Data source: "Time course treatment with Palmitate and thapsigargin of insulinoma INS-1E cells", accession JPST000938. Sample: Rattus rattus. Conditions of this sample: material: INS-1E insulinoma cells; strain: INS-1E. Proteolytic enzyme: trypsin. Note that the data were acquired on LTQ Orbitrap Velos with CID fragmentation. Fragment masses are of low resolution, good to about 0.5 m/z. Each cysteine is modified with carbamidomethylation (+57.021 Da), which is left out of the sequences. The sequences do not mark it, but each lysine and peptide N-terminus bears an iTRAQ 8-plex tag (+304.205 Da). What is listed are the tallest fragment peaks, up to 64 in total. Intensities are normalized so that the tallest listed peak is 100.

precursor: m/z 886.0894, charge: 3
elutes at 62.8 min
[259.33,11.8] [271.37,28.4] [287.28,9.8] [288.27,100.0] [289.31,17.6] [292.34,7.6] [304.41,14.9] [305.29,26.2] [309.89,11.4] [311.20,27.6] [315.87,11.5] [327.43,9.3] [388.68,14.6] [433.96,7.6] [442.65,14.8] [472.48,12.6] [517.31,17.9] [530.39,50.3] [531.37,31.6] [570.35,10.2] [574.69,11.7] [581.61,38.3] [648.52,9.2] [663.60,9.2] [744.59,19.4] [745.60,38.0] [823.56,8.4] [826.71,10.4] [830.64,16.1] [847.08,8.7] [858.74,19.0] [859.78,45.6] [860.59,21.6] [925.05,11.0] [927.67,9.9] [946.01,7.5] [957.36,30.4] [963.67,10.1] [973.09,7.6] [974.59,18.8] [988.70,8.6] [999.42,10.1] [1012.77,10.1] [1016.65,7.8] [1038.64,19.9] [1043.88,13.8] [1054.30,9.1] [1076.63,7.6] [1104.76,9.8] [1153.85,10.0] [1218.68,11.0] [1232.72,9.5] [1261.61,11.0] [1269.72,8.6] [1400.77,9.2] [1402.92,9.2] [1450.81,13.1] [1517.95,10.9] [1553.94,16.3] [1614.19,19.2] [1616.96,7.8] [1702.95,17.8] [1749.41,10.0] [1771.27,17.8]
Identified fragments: 271.37 (y2-NH3), 288.27 (y2), 530.39 (y4), 581.61 (b2), 648.52 (b9^2+), 744.59 (y6), 859.78 (y7), 860.59 (y7 isotope), 957.36 (b14^2+), 974.59 (y8), 1038.64 (y18^2+), 1232.72 (y10), 1517.95 (y12), 1553.94 (b11)
Proposed peptide: M(ox)ETASELGREEEDDVDLELR - 99%
PTMs: oxidation on M1
Elemental formula: C101[13C]7H178N29[15N]O45S
Precursor error: -0.9 ppm
Matched intensity: 39%
Cleavages seen: 10 of 19
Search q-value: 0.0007
Order not shown by the fragments: M1-E2, T3-G8, V15-D16, L17-E18, L19-R20